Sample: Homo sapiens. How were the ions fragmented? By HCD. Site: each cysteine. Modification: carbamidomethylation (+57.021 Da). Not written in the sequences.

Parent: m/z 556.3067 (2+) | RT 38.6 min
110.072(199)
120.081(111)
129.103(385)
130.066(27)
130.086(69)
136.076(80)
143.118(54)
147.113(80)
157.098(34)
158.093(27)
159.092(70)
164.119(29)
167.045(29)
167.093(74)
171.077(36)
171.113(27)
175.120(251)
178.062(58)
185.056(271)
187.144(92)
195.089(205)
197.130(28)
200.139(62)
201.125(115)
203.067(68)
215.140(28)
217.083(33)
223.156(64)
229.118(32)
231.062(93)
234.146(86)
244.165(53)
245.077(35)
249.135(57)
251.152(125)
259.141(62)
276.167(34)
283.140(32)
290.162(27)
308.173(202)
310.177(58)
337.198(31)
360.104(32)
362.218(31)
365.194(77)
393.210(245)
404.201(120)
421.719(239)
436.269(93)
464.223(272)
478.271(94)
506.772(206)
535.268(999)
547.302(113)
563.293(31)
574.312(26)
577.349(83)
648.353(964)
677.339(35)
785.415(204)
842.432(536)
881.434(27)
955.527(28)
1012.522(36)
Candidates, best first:
- VGIGHLAGMTR: confident, 99%
Modifications: none
Precursor error: +1.8 ppm
Bond coverage: 8 of 10
Protein: F-box/LRR-repeat protein 14 (FBXL14, Q8N1E6)
Protein positions: 185-195
Observed mass: 1110.599 Da
Fragment assignments: y5 535.268; y6 648.353; y8 842.432; a2 129.103; y1 175.120; y7^2 393.210; y8^2 421.719; y10^2 506.772; internal GH 195.089; y7 785.415; internal IGH 308.173; imm(H) 110.072; internal HL 251.152; precursor-H2O^2 547.302; b6 577.349; internal GIGH 365.194; internal GH-CO 167.093; internal HL-CO 223.156; y2-NH3 259.141; internal GI-CO 143.118; y2 276.167; b2 157.098; y9 955.527; internal GI 171.113; y1-NH3 158.093